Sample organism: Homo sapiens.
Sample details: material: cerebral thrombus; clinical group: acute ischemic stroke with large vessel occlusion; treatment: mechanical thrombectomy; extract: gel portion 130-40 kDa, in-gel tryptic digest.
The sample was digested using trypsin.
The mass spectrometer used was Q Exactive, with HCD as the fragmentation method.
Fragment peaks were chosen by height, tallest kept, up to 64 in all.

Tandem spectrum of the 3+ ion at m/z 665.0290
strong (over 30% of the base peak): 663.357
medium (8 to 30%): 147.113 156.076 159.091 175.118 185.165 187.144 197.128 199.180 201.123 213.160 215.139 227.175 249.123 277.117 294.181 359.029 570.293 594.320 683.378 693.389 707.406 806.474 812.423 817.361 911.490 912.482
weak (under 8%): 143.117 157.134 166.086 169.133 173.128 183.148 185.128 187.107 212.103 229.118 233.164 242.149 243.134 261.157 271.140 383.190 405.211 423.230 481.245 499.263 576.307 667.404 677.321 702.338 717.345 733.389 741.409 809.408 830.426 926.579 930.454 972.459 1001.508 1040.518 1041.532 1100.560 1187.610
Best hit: IPPNATLVFEVELFEFK
ID confidence: 0.99
Theoretical neutral mass: 1992.0608 Da
Precursor mass error: +2.2 ppm
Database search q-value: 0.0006
Protein match: Peptidyl-prolyl cis-trans isomerase FKBP4 (FKBP4, Q02790)
Location: 122-138
Order not fixed by the main ion series: I1-T6
Ions assigned:
m/z 147.113: y1
m/z 183.148: a2
m/z 294.181: y2
m/z 405.211: b4-NH3
m/z 423.230: y3
m/z 570.293: y4
m/z 576.307: b6-H2O
m/z 594.320: b6
m/z 683.378: y5
m/z 707.406: b7
m/z 806.474: b8
m/z 812.423: y6
m/z 911.490: y7
m/z 1040.518: y8
m/z 1187.610: y9